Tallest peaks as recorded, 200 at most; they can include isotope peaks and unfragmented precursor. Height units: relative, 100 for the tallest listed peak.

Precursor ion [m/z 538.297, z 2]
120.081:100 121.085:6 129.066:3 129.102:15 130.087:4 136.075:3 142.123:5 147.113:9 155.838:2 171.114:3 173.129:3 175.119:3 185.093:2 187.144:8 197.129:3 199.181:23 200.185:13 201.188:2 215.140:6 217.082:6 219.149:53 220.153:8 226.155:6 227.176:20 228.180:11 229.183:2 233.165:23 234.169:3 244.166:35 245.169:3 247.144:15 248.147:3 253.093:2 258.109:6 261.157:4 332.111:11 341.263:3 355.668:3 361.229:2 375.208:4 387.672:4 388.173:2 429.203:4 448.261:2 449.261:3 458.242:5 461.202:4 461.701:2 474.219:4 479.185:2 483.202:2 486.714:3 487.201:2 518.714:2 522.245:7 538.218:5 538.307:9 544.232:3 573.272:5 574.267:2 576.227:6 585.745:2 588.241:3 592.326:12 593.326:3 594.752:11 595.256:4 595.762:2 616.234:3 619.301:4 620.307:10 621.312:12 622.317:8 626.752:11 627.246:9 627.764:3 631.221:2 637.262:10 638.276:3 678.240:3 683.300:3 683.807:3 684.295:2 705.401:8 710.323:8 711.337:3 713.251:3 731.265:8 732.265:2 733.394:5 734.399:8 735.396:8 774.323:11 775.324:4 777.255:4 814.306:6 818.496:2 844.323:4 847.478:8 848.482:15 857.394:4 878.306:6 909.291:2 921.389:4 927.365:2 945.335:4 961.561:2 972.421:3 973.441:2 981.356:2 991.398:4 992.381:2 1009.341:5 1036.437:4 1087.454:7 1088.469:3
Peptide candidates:
  AGELIGNFVR - 0.45
Identified fragments: imm. F at 120.08; imm. F+i at 121.09; b2 at 129.07; y1 at 175.12; b3 at 258.11; y5 at 592.33; y5+i at 593.33; y6 at 705.40; y7 at 818.50

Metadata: Sample: Mus musculus. Cleaved with trypsin. Peptides were fragmented with HCD and the spectra were recorded on Orbitrap Exploris 480.